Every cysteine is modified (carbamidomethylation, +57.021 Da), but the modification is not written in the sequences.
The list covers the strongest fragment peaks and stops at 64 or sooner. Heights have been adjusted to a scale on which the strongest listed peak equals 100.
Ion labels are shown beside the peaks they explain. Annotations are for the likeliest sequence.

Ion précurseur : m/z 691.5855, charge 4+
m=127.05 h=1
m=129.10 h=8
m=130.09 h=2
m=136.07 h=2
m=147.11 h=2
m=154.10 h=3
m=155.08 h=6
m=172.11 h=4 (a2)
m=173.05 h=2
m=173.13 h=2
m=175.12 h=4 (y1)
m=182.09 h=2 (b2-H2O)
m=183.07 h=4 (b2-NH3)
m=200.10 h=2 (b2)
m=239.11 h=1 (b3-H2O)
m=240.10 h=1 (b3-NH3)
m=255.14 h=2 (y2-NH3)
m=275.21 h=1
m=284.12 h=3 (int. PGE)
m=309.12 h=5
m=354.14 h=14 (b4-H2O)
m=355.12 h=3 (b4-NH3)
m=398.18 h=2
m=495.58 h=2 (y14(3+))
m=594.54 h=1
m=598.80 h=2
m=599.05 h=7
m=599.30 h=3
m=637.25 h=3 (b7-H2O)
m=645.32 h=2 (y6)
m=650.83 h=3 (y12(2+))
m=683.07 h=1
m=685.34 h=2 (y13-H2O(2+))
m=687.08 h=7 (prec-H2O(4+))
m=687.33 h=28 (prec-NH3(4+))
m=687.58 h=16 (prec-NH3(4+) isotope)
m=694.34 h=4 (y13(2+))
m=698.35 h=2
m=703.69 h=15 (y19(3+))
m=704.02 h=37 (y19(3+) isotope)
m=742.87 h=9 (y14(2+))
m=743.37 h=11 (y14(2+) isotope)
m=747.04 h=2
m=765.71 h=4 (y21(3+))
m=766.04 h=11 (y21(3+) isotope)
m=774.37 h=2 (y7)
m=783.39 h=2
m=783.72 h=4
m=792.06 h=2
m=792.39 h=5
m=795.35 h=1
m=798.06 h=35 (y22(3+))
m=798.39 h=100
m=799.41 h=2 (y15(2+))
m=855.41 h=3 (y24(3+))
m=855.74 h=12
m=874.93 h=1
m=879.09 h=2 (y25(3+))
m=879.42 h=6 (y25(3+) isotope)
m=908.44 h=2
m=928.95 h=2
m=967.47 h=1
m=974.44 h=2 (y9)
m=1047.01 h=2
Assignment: QAGDPGEPREELPSAVRAEEGQSTPR
Chance of being right: 99%
Alternatives: -
Modifications: none
Error: -3.3 ppm
Share of listed intensity explained: 56%
Source protein: Protein Shroom2 (SHROOM2, Q13796)
Location: 939-964
Organism: Homo sapiens
Observed mass: 2762.313 Da
Stretches of unproven order: G3-D4, G6-E7, P8-E11, A15-R17, A18-E19, G21-P25

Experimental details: The biological source of the sample is Homo sapiens. Sample conditions: clinical group: histologically normal; time: fetal; material: liver; extract: basic reversed-phase peptide fractionation; method: basic reversed-phase fractionation, LTQ Orbitrap Elite; fraction: 03. Peptides were generated by digestion with trypsin. Fragmented by HCD.